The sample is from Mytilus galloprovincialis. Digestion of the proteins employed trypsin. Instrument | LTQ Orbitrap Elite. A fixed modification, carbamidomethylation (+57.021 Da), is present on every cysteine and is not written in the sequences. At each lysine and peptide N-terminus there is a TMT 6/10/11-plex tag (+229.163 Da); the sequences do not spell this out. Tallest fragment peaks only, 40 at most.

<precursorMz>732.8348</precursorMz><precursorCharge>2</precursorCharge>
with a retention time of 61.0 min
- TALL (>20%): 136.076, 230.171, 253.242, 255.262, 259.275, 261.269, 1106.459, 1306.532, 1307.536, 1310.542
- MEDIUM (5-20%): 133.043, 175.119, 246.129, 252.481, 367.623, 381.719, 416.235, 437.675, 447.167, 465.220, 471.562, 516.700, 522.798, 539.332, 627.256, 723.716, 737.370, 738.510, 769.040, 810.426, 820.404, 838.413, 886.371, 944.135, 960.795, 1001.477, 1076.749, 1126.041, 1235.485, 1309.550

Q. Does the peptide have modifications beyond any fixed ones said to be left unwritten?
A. No, nothing to report.

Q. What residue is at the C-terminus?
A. That is arginine (R).

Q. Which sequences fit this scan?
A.
* EGYTGTYCER | 0.99

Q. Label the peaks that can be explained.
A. 133.043 immonium C(cam); 136.076 immonium Y; 175.119 y1; 230.171 tag ion; 416.235 b2; 447.167 y3-NH3; 627.256 y4; 737.370 b5; 810.426 a6; 820.404 b6-H2O; 838.413 b6; 886.371 y7; 1001.477 b7; 1106.459 y9

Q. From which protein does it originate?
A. Laminin, alpha 3/5 (MGAL_10B077704, A0A8B6G9Q8), residues 1894 to 1903.